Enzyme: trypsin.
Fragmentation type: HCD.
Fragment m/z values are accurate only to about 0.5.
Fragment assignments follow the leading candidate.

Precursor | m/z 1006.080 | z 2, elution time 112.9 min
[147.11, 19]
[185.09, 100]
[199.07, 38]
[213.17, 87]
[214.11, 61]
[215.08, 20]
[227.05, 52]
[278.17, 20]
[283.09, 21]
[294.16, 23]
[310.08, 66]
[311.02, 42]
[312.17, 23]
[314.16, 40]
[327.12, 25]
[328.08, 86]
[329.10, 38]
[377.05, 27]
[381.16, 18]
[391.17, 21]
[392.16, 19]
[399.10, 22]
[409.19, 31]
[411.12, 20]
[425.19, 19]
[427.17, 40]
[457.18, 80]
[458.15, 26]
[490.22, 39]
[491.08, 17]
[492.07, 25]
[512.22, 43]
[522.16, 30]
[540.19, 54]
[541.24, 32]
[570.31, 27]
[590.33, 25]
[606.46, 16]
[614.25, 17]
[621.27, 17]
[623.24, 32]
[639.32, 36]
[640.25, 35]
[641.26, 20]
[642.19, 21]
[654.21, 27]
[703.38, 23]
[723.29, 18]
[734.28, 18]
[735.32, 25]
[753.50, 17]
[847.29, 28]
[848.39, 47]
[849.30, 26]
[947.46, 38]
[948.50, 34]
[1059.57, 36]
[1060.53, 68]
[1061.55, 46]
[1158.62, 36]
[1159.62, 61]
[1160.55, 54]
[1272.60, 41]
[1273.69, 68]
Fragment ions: {"147.11": "y(1)", "185.09": "a(2)", "213.17": "b(2)", "294.16": "y(2)", "314.16": "b(3)", "411.12": "b(4)", "457.18": "y(3)", "458.15": "y(3) 13C", "512.22": "a(5)", "522.16": "b(5)-H2O", "540.19": "b(5)", "570.31": "y(4)", "623.24": "b(6)-H2O", "641.26": "b(6)", "847.29": "y(6)", "1059.57": "y(8)", "1158.62": "y(9)"}
Interpretation: VLTPETVLVLVNYIYFK, probability 0.99
Chemical formula: C99H155N19O25; Calculated monoisotopic mass: 2010.1442 Da; Explained intensity: 31%; Backbone bonds with an ion: 12 of 16; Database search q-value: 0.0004; Precursor neutral mass: 2010.145 Da; Residues the ladder does not order: V1-L2, V7-L8, L10-V11, N12-Y13